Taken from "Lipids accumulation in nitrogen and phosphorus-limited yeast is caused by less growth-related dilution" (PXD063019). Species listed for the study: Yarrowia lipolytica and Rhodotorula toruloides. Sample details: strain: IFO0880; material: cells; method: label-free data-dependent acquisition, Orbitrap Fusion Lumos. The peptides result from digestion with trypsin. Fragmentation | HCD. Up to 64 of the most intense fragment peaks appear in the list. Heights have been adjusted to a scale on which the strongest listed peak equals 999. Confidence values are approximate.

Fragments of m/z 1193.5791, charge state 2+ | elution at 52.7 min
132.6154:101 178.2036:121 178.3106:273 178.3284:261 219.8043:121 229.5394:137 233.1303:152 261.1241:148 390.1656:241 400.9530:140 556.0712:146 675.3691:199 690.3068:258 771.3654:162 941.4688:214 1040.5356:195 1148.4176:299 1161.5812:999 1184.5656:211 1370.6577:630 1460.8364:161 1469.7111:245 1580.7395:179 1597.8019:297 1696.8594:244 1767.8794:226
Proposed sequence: M(ox)IETQAVQVNTDVEHGLEQTK
Posterior probability: 99%
Competing matches: none in contention
Error: -1.9 ppm | Matched intensity: 72% | Taxon: Rhodotorula toruloides | Residues whose order the peaks leave open: M1-I2, T4-Q5, N10-D12, E14-H15, G16-K21
Labelled peaks: 1161.58 -> parent-CH4SO²⁺, 1370.66 -> y12, 1597.80 -> y14, 690.31 -> b6, 1469.71 -> y13, 1696.86 -> y15, 390.17 -> b3, 1767.88 -> y16, 941.47 -> y8, 1184.57 -> parent-H2O²⁺, 675.37 -> y6, 1040.54 -> y9, 1580.74 -> y14-NH3, 771.37 -> b7-H2O, 233.13 -> a2, 261.12 -> b2